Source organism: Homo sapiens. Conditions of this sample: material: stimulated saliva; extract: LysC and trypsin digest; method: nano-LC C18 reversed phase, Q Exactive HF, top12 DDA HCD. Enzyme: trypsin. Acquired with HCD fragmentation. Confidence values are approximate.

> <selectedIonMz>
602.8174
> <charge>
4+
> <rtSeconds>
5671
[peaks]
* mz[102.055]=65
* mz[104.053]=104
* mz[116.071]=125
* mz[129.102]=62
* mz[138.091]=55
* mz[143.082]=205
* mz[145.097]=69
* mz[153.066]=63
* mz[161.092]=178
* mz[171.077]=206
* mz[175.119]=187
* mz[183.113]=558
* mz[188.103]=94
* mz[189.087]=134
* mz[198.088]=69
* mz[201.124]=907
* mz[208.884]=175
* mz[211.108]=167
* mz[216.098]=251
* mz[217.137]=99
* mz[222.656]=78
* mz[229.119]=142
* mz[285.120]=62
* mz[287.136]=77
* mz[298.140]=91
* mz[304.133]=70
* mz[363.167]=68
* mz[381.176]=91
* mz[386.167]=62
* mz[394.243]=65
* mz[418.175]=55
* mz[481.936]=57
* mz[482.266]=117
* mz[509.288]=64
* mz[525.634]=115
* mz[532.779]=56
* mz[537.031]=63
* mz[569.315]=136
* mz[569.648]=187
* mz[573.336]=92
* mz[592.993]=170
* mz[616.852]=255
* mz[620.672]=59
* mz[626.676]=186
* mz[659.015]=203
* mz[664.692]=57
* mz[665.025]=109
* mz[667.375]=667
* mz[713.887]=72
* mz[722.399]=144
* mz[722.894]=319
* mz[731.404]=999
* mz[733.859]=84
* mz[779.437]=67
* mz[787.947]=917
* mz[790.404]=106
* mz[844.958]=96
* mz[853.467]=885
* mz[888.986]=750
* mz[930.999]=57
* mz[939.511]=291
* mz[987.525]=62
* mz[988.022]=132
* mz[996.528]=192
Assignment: EVSTNTAMIQTSKTEITELRR (0.99)
Modified residues: none
Formula: C99H174N30O37S
Calculated mass: 2407.2377 Da
Cleavages seen: 13 of 20
From protein: Keratin, type I cytoskeletal 13 (KRT13, P13646)
Protein positions: 306-326
Precursor neutral mass: 2407.240 Da
Stretches of unproven order: E1-V2, S3-T4, S12-K13, T14-E15, I16-E18, L19-R20
Fragment ions: 102.055 -> a1, 104.053 -> imm M, 161.092 -> int ST-CO, 171.077 -> int ST-H2O, 175.119 -> y1, 188.103 -> int TN-CO, 189.087 -> int ST, 198.088 -> int TN-H2O, 201.124 -> a2, 211.108 -> b2-H2O, 216.098 -> int TN, 222.656 -> y3++, 229.119 -> b2, 287.136 -> int NTA, 298.140 -> b3-H2O, 304.133 -> int TAM, 394.243 -> y6++, 418.175 -> int NTAM, 509.288 -> y8++, 525.634 -> y13+++, 569.315 -> y14+++, 569.648 -> y14+++ 13C, 592.993 -> y15+++, 616.852 -> y10++, 626.676 -> y16+++, 664.692 -> y17+++, 665.025 -> y17+++ 13C, 667.375 -> y11++, 722.399 -> y12-H2O++, 722.894 -> y12-NH3++, 731.404 -> y12++, 779.437 -> y13-NH3++, 787.947 -> y13++, 844.958 -> y14-NH3++, 853.467 -> y14++, 888.986 -> y15++, 930.999 -> y16-NH3++, 939.511 -> y16++, 987.525 -> y17-H2O++, 988.022 -> y17-NH3++, 996.528 -> y17++